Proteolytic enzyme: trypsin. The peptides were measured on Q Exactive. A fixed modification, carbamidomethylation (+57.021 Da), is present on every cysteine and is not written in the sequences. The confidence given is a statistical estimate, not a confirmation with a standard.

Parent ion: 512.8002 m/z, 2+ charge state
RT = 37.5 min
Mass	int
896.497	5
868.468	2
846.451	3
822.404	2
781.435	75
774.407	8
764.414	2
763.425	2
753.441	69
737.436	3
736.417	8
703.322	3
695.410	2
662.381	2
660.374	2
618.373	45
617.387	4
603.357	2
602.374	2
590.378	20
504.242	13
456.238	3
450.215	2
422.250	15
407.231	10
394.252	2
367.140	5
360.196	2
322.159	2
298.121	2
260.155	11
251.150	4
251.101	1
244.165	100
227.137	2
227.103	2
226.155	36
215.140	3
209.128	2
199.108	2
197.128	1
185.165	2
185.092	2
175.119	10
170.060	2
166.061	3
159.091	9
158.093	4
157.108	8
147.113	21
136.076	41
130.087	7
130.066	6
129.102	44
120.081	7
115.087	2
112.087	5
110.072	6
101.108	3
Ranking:
#1 RPPAPVYPK - 99%
Elemental formula: C49H77N13O11
Monoisotopic mass: 1023.5866 Da
Mass error: -0.7 ppm
Explained intensity: 78%
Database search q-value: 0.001
Measured neutral mass: 1023.586 Da
Order not fixed by the main ion series: R1-A4
Assignments:
101.11: immonium K
112.09: immonium R-NH3
129.10: y1-H2O
130.09: y1-NH3
136.08: immonium Y
147.11: y1
197.13: int. PV
226.16: y2-H2O
227.14: y2-NH3
244.17: y2
251.15: b5-H2O 2+
260.16: b5 2+
407.23: y3
422.25: b4
590.38: a6
603.36: y5
618.37: b6
753.44: a7
763.43: b7-H2O
764.41: b7-NH3
781.44: b7